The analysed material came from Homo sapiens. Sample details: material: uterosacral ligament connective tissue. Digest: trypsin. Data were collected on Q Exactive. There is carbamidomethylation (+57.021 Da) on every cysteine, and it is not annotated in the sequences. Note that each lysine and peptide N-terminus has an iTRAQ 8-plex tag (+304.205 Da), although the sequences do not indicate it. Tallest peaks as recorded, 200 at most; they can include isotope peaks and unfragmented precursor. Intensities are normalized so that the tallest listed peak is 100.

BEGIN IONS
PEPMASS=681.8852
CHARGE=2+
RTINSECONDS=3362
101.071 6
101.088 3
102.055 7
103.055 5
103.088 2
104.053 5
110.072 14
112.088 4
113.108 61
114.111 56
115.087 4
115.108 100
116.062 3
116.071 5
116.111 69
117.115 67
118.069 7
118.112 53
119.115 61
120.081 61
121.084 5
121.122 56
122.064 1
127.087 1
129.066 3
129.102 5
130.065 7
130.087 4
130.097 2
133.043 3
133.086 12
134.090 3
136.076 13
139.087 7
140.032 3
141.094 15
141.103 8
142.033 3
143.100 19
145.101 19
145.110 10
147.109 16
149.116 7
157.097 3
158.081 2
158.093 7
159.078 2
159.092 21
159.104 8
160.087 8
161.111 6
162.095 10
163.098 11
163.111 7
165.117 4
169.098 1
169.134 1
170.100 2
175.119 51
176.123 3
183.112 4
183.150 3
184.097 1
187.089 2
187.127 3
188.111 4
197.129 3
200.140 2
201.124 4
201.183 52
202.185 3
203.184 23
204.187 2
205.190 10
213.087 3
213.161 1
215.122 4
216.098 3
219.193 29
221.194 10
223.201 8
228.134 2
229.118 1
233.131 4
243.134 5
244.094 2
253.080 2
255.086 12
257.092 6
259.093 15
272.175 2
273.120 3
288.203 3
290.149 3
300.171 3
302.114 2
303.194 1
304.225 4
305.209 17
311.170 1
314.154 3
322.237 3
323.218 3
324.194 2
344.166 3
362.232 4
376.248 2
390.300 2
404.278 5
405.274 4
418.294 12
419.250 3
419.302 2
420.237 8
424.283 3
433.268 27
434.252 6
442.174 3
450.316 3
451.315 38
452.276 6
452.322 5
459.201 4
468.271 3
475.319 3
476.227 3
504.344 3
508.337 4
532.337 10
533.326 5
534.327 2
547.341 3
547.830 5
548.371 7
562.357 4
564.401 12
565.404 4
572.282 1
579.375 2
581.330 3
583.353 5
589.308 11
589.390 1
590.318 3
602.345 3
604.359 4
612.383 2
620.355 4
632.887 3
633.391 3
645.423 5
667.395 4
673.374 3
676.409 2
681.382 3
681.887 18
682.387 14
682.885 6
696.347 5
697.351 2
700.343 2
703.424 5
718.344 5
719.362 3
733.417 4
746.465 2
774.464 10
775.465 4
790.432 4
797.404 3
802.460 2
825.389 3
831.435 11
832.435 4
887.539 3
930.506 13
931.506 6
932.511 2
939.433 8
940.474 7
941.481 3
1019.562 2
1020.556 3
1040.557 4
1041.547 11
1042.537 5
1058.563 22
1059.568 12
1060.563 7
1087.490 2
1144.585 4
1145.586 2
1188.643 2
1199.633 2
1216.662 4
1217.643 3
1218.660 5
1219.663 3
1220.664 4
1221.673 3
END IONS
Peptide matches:
1. QVLELWDR (high, 99%)
Formula: C55[13C]7H99N16[15N]O17 | Calculated monoisotopic mass: 1361.7610 Da | Mass error: -3.8 ppm | Share of listed intensity explained: 45% | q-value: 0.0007 | Taxon: Homo sapiens | Measured neutral mass: 1361.756 Da | Stretches of unproven order: none
Fragment annotation: 175.119 y1, 290.149 y2, 476.227 y3, 589.308 y4, 718.344 y5, 831.435 y6, 930.506 y7, 433.268 b1, 532.337 b2, 645.423 b3, 774.464 b4, 887.539 b5, 1188.643 b7, 158.093 y1-NH3, 273.120 y2-NH3, 459.201 y3-NH3, 572.282 y4-NH3, 700.343 y5-H2O, 405.274 a1, 504.344 a2, 673.374 precursor-NH3++, 681.887 precursor++, 101.071 imm(Q), 102.055 imm(E), 112.088 imm(R-NH3), 159.092 imm(W), 113.108 tag reporter, 114.111 tag reporter, 115.108 tag reporter, 116.111 tag reporter, 117.115 tag reporter, 118.112 tag reporter, 119.115 tag reporter, 121.122 tag reporter, 176.123 y1 isotope, 682.387 precursor++ isotope, 682.885 precursor++ 2nd isotope, 775.465 b4 isotope, 832.435 y6 isotope, 931.506 y7 isotope, 932.511 y7 2nd isotope